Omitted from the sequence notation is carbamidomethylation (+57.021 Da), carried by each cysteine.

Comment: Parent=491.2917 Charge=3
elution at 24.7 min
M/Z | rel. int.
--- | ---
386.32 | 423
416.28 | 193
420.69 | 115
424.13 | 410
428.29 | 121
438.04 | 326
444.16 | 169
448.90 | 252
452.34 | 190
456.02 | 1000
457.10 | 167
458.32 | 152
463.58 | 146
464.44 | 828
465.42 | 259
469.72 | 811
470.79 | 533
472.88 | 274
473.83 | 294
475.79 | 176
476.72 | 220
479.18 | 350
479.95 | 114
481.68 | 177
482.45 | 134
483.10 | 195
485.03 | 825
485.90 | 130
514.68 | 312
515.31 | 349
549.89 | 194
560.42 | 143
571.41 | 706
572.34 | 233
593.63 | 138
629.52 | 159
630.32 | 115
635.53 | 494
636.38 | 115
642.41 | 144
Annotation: 386.32 [y7++]; 416.28 [y3]; 424.13 [y12+++]; 444.16 [b4 or y8++]; 479.18 [y9++ or b10++]; 514.68 [y10++]; 515.31 [y4 or b5]; 571.41 [y11++]; 629.52 [y5]; 635.53 [y12++]
Candidates:
1. TTKIAADAANVLKR, 0.99
Elemental formula: C63H114N20O20 | Calculated monoisotopic mass: 1470.8518 Da | Precursor error: +1.0 ppm | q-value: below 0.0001 | Observed mass: 1470.853 Da

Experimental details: The sample was prepared from Eubacterium limosum. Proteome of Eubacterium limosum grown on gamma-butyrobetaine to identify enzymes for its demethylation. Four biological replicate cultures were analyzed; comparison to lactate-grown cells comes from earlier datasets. Conditions of this sample: strain: ATCC 8486; genome: CP019962.1; material: cells; treatment: gamma-butyrobetaine as growth substrate; dose: 50 mM; medium: defined anaerobic low salt medium. Proteins were subjected to digestion with trypsin. For these measurements the instrument was Orbitrap Fusion. Fragment m/z values are accurate only to about 0.5.